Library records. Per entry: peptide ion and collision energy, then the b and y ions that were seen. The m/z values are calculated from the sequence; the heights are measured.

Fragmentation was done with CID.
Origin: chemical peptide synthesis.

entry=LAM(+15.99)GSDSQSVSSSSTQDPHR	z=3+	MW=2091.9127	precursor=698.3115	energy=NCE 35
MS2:
> 205.119 (2%) <y3++>
> 332.164 (5%) <b3>
> 377.186 (2%) <y6++>
> 389.185 (3%) <b4>
> 409.231 (21%) <y3>
> 420.702 (3%) <y7++>
> 464.218 (3%) <y8++>
> 476.217 (4%) <b5>
> 507.734 (3%) <y9++>
> 524.258 (10%) <y4>
> 551.250 (14%) <y10++>
> 591.244 (7%) <b6>
> 600.784 (9%) <y11++>
> 644.300 (11%) <y12++>
> 652.316 (9%) <y5>
> 678.276 (4%) <b7>
> 708.329 (2%) <y13++>
> 751.845 (10%) <y14++>
> 753.364 (10%) <y6>
> 806.335 (7%) <b8>
> 809.359 (9%) <y15++>
> 840.396 (11%) <y7>
> 852.875 (14%) <y16++>
> 881.385 (100%) <y17++>
> 893.367 (8%) <b9>
> 927.428 (12%) <y8>
> 954.903 (64%) <y18++>
> 959.908 (4%) <b19++>
> 990.422 (10%) <y19++>
> 992.435 (6%) <b10>
> 1014.460 (5%) <y9>
> 1079.467 (1%) <b11>
> 1101.492 (11%) <y10>
> 1166.499 (1%) <b12>
> 1200.560 (1%) <y11>

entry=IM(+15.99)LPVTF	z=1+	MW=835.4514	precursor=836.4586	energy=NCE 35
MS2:
> 261.127 (5%) <b2>
> 267.134 (7%) <y2>
> 374.211 (19%) <b3>
> 463.255 (100%) <y4>
> 471.264 (3%) <b4>
> 570.332 (40%) <b5>
> 576.339 (63%) <y5>
> 671.380 (93%) <b6>
> 723.375 (13%) <y6>

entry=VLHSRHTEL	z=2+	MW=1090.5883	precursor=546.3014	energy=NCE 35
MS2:
> 213.160 (2%) <b2>
> 350.219 (11%) <b3>
> 362.192 (2%) <y3>
> 365.709 (5%) <b6++>
> 416.233 (11%) <b7++>
> 437.251 (2%) <b4>
> 440.225 (100%) <y7++>
> 480.754 (61%) <b8++>
> 496.767 (15%) <y8++>
> 499.251 (5%) <y4>
> 593.352 (5%) <b5>
> 655.352 (4%) <y5>
> 730.411 (10%) <b6>
> 742.384 (23%) <y6>
> 831.458 (4%) <b7>
> 879.443 (12%) <y7>

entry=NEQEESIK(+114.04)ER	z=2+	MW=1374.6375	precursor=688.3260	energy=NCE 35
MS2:
> 244.093 (9%) <b2>
> 304.162 (27%) <y2>
> 372.151 (22%) <b3>
> 438.233 (2%) <y6++>
> 501.194 (20%) <b4>
> 502.754 (1%) <y7++>
> 536.749 (3%) <b8++>
> 546.299 (100%) <y3>
> 566.783 (31%) <y8++>
> 601.270 (1%) <b9++>
> 630.237 (19%) <b5>
> 631.305 (40%) <y9++>
> 659.383 (39%) <y4>
> 717.269 (7%) <b6>
> 746.416 (72%) <y5>
> 830.353 (10%) <b7>
> 875.458 (62%) <y6>
> 1004.501 (60%) <y7>
> 1072.491 (12%) <b8>
> 1132.559 (26%) <y8>
> 1201.533 (9%) <b9>

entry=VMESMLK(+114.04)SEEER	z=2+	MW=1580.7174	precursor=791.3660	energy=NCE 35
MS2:
> 231.116 (2%) <b2>
> 304.162 (12%) <y2>
> 360.159 (4%) <b3>
> 433.204 (13%) <y3>
> 447.191 (4%) <b4>
> 467.230 (1%) <b7++>
> 502.754 (5%) <y7++>
> 562.247 (15%) <y4>
> 568.274 (3%) <y8++>
> 578.231 (6%) <b5>
> 611.790 (11%) <y9++>
> 649.279 (100%) <y5>
> 676.312 (25%) <y10++>
> 691.315 (11%) <b6>
> 741.832 (16%) <y11++>
> 891.417 (65%) <y6>
> 933.453 (40%) <b7>
> 1004.501 (43%) <y7>
> 1020.485 (6%) <b8>
> 1135.541 (14%) <y8>
> 1149.528 (6%) <b9>
> 1222.573 (23%) <y9>
> 1278.570 (7%) <b10>
> 1351.616 (10%) <y10>
> 1407.613 (5%) <b11>

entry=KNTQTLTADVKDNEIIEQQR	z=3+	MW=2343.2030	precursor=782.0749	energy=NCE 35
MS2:
> 303.178 (4%) <y2>
> 337.185 (1%) <y5++>
> 344.193 (1%) <b3>
> 393.727 (1%) <y6++>
> 429.738 (2%) <b8++>
> 431.236 (11%) <y3>
> 458.248 (2%) <y7++>
> 472.251 (3%) <b4>
> 487.251 (2%) <b9++>
> 515.270 (1%) <y8++>
> 536.785 (2%) <b10++>
> 560.279 (24%) <y4>
> 572.783 (2%) <y9++>
> 573.299 (2%) <b5>
> 600.833 (5%) <b11++>
> 636.831 (16%) <y10++>
> 658.346 (16%) <b12++>
> 673.363 (39%) <y5>
> 686.383 (100%) <b6>
> 715.368 (10%) <b13++>
> 743.878 (4%) <y12++>
> 786.447 (13%) <y6>
> 787.431 (9%) <b7>
> 829.921 (10%) <y14++>
> 836.431 (9%) <b15++>
> 858.468 (7%) <b8>
> 886.463 (13%) <y15++>
> 892.973 (8%) <b16++>
> 915.489 (8%) <y7>
> 936.987 (17%) <y16++>
> 957.494 (5%) <b17++>
> 973.495 (47%) <b9>
> 1001.016 (7%) <y17++>
> 1021.524 (4%) <b18++>
> 1029.532 (21%) <y8>
> 1051.540 (27%) <y18++>
> 1072.563 (19%) <b10>
> 1085.553 (3%) <b19++>
> 1108.561 (61%) <y19++>
> 1144.559 (31%) <y9>
> 1200.658 (3%) <b11>
> 1272.654 (5%) <y10>
> 1371.723 (3%) <y11>
> 1486.750 (1%) <y12>

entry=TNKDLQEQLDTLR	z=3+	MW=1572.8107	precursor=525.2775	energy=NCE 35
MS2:
> 175.119 (3%) <y1>
> 216.098 (9%) <b2>
> 288.203 (6%) <y2>
> 309.184 (4%) <y5++>
> 344.193 (7%) <b3>
> 350.685 (12%) <b6++>
> 373.214 (9%) <y6++>
> 389.251 (19%) <y3>
> 415.206 (19%) <b7++>
> 437.735 (10%) <y7++>
> 459.220 (4%) <b4>
> 479.235 (46%) <b8++>
> 501.764 (17%) <y8++>
> 504.278 (100%) <y4>
> 535.777 (23%) <b9++>
> 558.306 (5%) <y9++>
> 572.304 (12%) <b5>
> 593.291 (15%) <b10++>
> 615.820 (7%) <y10++>
> 617.362 (71%) <y5>
> 643.815 (3%) <b11++>
> 679.867 (47%) <y11++>
> 700.362 (22%) <b6>
> 736.889 (12%) <y12++>
> 745.420 (24%) <y6>
> 829.405 (10%) <b7>
> 874.463 (16%) <y7>
> 957.464 (7%) <b8>